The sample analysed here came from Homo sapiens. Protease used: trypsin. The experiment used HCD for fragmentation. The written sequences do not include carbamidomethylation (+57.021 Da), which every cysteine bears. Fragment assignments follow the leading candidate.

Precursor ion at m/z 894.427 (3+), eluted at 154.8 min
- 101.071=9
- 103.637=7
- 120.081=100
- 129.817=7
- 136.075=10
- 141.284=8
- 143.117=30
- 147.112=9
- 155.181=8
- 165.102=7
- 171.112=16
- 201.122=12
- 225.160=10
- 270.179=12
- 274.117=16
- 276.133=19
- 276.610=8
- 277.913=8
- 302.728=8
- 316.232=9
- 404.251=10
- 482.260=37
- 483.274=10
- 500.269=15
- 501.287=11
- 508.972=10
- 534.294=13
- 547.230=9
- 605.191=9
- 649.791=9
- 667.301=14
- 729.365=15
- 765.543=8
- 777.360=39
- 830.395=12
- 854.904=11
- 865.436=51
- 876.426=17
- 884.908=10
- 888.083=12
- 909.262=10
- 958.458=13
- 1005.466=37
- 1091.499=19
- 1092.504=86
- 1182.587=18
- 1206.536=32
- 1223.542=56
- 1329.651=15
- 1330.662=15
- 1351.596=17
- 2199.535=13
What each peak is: 147.112: y1+ +K | 404.251: y4+ +SGL | 777.360: y7+ +DEE | 876.426: y8+ +V | 1005.466: y9+ +E | 1092.504: y10+ +S | 1223.542: y11+ +M | 1351.596: y12+ +Q | 171.112: b2+ +AV | 270.179: b3+ +V | 500.269: b5+ +TE | 1182.587: b12+ | 1329.651: b13+ +F | 729.365: b14++ +Q | 667.301: y12-H2O++ | 482.260: b5-H2O+ | 143.117: a2+ | 888.083: prec-H2O+++ | 201.122: int. VT | 276.133: int. FQ | 101.071: immonium Q | 120.081: immonium F | 1330.662: b13+ M+1
Proposed peptides:
- AVVTEPAKGEEAFQMSEVDEESGLK as its M+1 isotope - 90%
PTMs: none
Explained intensity: 63%
From protein: Zinc finger protein 638 (ZNF638, Q14966)
Protein positions: 1867-1891
Species: Homo sapiens